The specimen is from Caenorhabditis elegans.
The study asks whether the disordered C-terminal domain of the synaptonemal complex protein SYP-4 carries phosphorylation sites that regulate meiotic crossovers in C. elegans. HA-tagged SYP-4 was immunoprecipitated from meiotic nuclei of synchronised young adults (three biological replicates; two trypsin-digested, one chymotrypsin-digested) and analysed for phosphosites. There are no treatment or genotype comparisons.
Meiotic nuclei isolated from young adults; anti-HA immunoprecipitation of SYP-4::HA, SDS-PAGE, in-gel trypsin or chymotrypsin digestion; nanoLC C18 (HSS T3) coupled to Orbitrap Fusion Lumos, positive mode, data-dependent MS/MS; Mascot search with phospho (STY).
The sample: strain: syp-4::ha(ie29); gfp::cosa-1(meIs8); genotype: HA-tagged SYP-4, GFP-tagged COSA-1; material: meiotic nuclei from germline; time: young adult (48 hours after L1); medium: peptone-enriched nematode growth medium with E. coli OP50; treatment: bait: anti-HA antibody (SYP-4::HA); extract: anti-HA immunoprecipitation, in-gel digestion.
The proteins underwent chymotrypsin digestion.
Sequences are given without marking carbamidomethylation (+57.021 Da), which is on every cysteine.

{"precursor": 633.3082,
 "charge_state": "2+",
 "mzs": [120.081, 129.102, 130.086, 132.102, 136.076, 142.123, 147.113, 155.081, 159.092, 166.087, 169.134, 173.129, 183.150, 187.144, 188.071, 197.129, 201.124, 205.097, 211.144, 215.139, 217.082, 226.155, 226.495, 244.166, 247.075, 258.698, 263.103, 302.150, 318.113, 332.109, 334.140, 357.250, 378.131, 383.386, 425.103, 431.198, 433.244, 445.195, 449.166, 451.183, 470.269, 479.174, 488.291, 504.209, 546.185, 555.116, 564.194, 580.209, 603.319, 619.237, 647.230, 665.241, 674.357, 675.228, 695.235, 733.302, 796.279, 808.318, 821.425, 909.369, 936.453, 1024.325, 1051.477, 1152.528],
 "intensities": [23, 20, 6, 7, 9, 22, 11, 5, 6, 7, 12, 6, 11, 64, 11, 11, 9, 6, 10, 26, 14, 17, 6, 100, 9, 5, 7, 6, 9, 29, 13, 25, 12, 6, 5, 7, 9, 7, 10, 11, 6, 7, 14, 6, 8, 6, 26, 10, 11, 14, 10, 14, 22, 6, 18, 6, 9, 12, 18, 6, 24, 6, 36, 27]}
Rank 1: ITDDFADMLPK
ID confidence: 99%
Mods: none; Error: +0.7 ppm; Matched intensity: 66%; Cleavages seen: 10 of 10; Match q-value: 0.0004; Organism: Caenorhabditis elegans; Neutral mass: 1264.602 Da; Peptide ends: one end was not made by the enzyme; Order not shown by the fragments: none
Fragment assignments: 244.166 -> y2, 187.144 -> a2, 1051.477 -> y9, 332.109 -> int. TDD, 1152.528 -> y10, 215.139 -> b2, 357.250 -> y3, 936.453 -> y8, 120.081 -> immonium F, 674.357 -> y6, 129.102 -> y1-H2O, 821.425 -> y7, 226.155 -> y2-H2O, 217.082 -> int. TD, 488.291 -> y4, 334.140 -> int. DFA, 378.131 -> int. DDF, 183.150 -> int. LP-CO, 603.319 -> y5, 197.129 -> b2-H2O, 147.113 -> y1, 449.166 -> int. DDFA, 211.144 -> int. LP, 318.113 -> int. ADM, 247.075 -> int. DM, 445.195 -> b4, 431.198 -> int. ADML, 263.103 -> int. DF, 909.369 -> b8, 130.086 -> y1-NH3